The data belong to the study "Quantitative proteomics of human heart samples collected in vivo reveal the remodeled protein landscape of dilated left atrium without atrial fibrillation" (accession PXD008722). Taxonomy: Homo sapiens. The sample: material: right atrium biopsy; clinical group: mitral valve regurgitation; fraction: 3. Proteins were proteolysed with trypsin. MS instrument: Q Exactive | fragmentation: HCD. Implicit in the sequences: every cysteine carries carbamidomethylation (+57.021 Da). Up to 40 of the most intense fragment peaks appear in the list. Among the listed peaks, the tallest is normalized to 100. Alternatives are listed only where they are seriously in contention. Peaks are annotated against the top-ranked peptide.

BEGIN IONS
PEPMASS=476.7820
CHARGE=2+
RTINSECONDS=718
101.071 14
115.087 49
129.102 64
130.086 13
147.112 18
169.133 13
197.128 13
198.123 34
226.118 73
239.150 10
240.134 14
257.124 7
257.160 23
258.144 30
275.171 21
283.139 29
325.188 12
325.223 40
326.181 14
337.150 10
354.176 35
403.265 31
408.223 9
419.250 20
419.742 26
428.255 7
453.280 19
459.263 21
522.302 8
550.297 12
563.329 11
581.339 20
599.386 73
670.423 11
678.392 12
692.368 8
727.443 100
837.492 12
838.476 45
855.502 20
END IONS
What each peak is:
* 101.071 = imm. Q
* 129.102 = y1-H2O
* 130.086 = y1-NH3
* 147.112 = y1
* 169.133 = int. PV-CO
* 197.128 = int. PV
* 198.123 = a2
* 226.118 = b2
* 257.124 = int. QGA
* 257.160 = y2-H2O
* 258.144 = y2-NH3
* 275.171 = y2
* 283.139 = b3
* 325.188 = int. GAPV
* 325.223 = int. PVK
* 326.181 = a4
* 337.150 = b4-NH3
* 354.176 = b4
* 403.265 = y3
* 419.742 = y8-NH3(2+)
* 428.255 = y8(2+)
* 453.280 = int. PVKQ
* 522.302 = a6
* 550.297 = b6
* 599.386 = y5
* 670.423 = y6
* 678.392 = b7
* 727.443 = y7
* 838.476 = y8-NH3
* 855.502 = y8
Suggested sequence: PQGAPVKQK, almost certain
Chemical formula: C42H73N13O12
Explained intensity: 83%
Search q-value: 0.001
From protein: NAD(P) transhydrogenase, mitochondrial (NNT, Q13423)
Location: 445-453
Species: Homo sapiens
Observed mass: 951.549 Da
Termini: one end was not made by the enzyme
Order not shown by the fragments: P5-V6